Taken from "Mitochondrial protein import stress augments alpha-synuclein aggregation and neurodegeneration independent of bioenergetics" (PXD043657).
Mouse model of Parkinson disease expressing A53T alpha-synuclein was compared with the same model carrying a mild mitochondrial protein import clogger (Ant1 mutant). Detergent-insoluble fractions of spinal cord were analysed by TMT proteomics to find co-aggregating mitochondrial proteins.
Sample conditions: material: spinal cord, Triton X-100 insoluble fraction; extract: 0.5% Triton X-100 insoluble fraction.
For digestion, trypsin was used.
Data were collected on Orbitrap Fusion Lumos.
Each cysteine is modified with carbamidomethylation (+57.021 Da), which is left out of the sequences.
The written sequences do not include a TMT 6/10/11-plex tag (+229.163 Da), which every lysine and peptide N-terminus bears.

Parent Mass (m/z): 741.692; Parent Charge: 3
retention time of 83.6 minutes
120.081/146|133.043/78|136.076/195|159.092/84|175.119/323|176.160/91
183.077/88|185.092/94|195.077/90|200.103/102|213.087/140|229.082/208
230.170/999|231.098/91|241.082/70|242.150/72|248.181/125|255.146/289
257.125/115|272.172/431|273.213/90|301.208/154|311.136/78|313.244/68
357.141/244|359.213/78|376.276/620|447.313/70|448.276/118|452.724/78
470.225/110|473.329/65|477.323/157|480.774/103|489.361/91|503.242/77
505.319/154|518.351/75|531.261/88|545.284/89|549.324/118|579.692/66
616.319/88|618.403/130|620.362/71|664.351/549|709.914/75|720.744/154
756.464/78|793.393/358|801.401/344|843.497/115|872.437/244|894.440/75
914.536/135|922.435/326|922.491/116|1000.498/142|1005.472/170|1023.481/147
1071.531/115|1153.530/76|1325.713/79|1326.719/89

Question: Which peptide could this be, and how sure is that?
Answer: AFTDEETEAQAGQASWPR (secure)

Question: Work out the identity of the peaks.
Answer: 230.170 (whole tag); 664.351 (b4); 272.172 (y2); 793.393 (b5); 801.401 (y7); 922.435 (b6); 175.119 (y1); 255.146 (y2-NH3); 872.437 (y8); 1005.472 (b7-H2O); 301.208 (b1); 1023.481 (b7); 120.081 (immonium F); 1000.498 (y9); 213.087 (int ET-H2O); 448.276 (b2); 549.324 (b3); 1071.531 (y10); 257.125 (int QAG); 200.103 (int AQ); 231.098 (int ET); 273.213 (a1); 545.284 (y4); 616.319 (y5); 159.092 (immonium W); 894.440 (a6)